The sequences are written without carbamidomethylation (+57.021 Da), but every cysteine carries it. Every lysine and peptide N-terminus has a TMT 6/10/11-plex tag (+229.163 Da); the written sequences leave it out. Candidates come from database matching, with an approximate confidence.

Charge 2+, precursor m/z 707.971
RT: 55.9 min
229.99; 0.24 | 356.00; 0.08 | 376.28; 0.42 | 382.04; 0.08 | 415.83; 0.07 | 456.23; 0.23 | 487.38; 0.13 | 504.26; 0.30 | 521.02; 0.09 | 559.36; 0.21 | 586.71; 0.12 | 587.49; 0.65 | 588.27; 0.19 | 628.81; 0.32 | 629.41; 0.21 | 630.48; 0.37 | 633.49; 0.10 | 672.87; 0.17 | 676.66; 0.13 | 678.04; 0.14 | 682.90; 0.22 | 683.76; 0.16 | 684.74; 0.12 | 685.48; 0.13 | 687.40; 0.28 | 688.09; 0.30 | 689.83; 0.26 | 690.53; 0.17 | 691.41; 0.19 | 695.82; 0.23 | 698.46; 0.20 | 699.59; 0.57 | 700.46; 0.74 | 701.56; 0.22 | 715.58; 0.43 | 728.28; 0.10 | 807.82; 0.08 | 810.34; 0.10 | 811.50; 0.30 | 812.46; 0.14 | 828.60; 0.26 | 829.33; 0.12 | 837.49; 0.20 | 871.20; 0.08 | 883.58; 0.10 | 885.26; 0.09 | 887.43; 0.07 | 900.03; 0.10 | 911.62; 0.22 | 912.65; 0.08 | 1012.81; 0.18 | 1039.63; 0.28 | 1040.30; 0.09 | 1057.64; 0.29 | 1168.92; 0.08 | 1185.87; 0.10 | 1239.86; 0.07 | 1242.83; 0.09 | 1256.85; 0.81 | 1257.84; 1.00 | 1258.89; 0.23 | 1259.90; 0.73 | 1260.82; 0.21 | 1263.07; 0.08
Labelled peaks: 376.28 is y1, 700.46 is y5, 715.58 is b2, 1039.63 is b6, 698.46 is b2-NH3, 587.49 is b1 or y4, 811.50 is b3-NH3 or y6-NH3, 828.60 is y6 or b3, 701.56 is y5 isotope
Match: KQLGPGK
Assignment confidence: uncertain, 50%

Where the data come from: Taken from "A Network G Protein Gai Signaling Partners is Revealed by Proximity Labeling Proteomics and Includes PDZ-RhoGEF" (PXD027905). The sample originates from Homo sapiens. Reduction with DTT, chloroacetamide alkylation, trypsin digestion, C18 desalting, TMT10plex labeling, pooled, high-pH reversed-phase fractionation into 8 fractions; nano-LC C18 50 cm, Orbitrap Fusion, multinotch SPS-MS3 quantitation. Digested with trypsin. MS2 spectra: CID, acquired on Orbitrap Fusion. Fragments were measured at unit resolution, so match them within 0.5 m/z.